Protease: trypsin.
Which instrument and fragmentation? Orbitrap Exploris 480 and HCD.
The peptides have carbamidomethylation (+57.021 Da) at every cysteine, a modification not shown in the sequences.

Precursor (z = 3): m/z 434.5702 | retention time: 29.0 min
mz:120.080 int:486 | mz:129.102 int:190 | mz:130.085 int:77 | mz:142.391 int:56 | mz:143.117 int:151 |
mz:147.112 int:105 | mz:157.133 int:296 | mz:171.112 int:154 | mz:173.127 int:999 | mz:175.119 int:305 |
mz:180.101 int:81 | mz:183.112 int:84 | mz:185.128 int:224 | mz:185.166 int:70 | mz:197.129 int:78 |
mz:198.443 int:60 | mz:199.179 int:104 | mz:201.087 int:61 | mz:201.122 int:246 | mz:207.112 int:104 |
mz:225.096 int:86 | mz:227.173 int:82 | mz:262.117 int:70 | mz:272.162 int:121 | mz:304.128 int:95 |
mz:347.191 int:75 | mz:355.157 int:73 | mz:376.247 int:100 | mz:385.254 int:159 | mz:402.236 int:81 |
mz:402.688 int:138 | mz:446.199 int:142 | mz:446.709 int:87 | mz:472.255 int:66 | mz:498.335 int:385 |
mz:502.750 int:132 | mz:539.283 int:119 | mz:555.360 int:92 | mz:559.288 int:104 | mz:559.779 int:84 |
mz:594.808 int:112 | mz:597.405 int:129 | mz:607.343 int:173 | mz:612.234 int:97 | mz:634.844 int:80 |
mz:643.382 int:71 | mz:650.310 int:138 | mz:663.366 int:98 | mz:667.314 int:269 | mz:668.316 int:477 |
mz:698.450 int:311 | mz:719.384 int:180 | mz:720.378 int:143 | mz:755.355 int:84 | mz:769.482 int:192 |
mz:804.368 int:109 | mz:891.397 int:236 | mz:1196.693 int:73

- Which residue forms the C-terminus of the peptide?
  R, that is, arginine.

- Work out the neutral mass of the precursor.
  It is 1300.689 Da, since (m/z − 1.00728) × 3 gives that value.

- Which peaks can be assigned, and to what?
  120.080 immonium F; 157.133 a2; 175.119 y1; 185.128 b2; 402.688 y7 2+; 446.199 y8 2+; 498.335 b5; 502.750 y9 2+; 559.288 y10 2+; 594.808 y11 2+; 667.314 y6; 804.368 y7; 891.397 y8

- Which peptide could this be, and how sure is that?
  * IALLSHSNFGSR (very high, 99%)

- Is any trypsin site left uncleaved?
  Zero.

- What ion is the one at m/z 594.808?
  m/z 594.808 is identified as y11 2+, representing the last 11 residues (ALLSHSNFGSR), charge 2+.

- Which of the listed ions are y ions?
  y1, y6, y7, y8, y9, y10 and y11.